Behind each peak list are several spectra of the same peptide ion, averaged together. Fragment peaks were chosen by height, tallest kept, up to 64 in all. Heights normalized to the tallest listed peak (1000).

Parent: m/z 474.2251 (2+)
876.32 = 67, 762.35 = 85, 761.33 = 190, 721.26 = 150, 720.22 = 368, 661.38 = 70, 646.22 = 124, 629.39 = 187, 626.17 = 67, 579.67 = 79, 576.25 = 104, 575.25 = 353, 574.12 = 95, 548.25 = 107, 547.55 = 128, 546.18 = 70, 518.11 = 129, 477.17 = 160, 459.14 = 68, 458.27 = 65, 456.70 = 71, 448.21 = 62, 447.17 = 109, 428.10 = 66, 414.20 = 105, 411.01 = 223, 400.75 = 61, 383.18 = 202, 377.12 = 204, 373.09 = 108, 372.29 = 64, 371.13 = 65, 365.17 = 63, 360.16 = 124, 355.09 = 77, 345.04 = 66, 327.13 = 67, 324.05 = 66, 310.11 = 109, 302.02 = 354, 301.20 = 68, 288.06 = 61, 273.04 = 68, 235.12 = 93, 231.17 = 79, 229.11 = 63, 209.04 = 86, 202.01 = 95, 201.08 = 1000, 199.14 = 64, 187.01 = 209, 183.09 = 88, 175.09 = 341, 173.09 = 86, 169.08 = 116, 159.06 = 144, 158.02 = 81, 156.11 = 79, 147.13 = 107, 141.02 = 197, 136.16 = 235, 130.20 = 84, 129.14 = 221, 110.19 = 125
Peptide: ADDAVVSDR
Reliability: almost certain
Other candidates: n/a
Modifications: none | Formula: C37H62N12O17 | Calculated mass: 946.4356 Da | Share of listed intensity explained: 33% | Bonds covered: 6 of 8
What each peak is: {"175.09": "y1+", "377.12": "y3+", "575.25": "y5+", "288.06": "y5++", "646.22": "y6+", "761.33": "y7+", "876.32": "y8+", "187.01": "b2+", "302.02": "b3+", "373.09": "b4+", "158.02": "y1-NH3+", "273.04": "y2-NH3+", "458.27": "y4-H2O+", "459.14": "y4-NH3+", "169.08": "b2-H2O+", "355.09": "b4-H2O+", "159.06": "a2+", "345.04": "a4+", "576.25": "y5+ 13C", "762.35": "y7+ 13C"}

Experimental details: Source species: Zea mays. The fragmentation method was HCD. Fragment tolerance: 0.5 m/z.